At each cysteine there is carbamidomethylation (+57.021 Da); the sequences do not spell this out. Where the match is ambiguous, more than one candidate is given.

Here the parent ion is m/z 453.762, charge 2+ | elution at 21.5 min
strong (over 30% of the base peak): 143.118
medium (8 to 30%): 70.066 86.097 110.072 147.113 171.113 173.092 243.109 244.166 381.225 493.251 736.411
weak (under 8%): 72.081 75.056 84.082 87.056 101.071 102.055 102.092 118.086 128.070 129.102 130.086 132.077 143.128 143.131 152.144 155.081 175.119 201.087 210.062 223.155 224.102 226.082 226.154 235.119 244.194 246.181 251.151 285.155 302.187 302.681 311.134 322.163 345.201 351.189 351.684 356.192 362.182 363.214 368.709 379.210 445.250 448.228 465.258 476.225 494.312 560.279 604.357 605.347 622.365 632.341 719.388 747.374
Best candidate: GINQLHPK
P(correct): 99%
Modifications: none | Chemical formula: C40H67N13O11 | Matched intensity: 76% | Bond coverage: 6 of 7 | Protein match: Large ribosomal subunit protein uL30 (rpl-7, O01802) | Residues: 93-100 | Order taken from the database: G1-I2
Peak annotations: [(70.066, "P immonium"), (84.082, "K-NH3 immonium"), (86.097, "L/I immonium"), (87.056, "N immonium"), (101.071, "Q immonium"), (110.072, "H immonium"), (129.102, "y1-H2O+"), (130.086, "y1-NH3+"), (143.118, "a2+"), (147.113, "y1+"), (171.113, "b2+"), (223.155, "int LH-CO"), (226.154, "y2-H2O+"), (235.119, "int HP"), (243.109, "int NQ"), (244.166, "y2+"), (251.151, "int LH"), (285.155, "b3+"), (356.192, "int INQ"), (363.214, "y3-H2O+"), (368.709, "y6++"), (379.210, "int QLH"), (381.225, "y3+"), (445.250, "prec-NH3++"), (493.251, "int NQLH"), (494.312, "y4+"), (622.365, "y5+"), (719.388, "y6-NH3+"), (736.411, "y6+")]

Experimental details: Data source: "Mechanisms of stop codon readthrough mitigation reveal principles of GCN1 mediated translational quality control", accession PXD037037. The study's record names Caenorhabditis elegans and Homo sapiens. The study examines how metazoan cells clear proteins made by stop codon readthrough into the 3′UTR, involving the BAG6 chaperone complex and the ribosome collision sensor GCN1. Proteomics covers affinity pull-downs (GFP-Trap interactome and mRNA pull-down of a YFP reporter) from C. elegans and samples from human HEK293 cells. The protein sample was treated with trypsin for digestion. Spectra from Q Exactive HF, fragmentation method HCD.